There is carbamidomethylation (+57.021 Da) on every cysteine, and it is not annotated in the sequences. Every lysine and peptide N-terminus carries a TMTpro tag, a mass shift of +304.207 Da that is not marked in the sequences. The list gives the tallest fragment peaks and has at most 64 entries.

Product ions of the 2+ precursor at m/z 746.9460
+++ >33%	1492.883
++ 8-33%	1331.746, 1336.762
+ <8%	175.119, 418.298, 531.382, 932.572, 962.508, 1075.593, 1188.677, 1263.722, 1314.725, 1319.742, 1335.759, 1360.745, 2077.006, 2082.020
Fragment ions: y1 (175.119); y8 (962.508); y9 (1075.593); b1 (418.298); b2 (531.382); b6 (932.572); parent (1492.883)
Best hit: LISLNSLCLR (prob. 0.90)
Elemental formula: C59[13C]7H118N16[15N]2O18S; Bonds covered: 4 of 9; Protein match: Leucine-rich repeat transmembrane neuronal protein 1 (Lrrtm1, D4A6D8); Protein positions: 232-241; Precursor neutral mass: 1491.877 Da

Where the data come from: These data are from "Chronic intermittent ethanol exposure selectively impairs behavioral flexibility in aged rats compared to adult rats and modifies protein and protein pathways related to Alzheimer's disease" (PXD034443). Taxon: Rattus norvegicus. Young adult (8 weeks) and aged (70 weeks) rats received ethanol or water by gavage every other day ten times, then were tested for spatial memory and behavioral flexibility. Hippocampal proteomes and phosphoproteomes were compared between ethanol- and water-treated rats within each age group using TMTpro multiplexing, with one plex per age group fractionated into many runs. Conditions of this sample: material: hippocampus; time: young adult (8 weeks old at start); tmt mix: ethanol gavage and water gavage rats; fraction: 24. Digestion protease: trypsin. Source instrument: Q Exactive HF.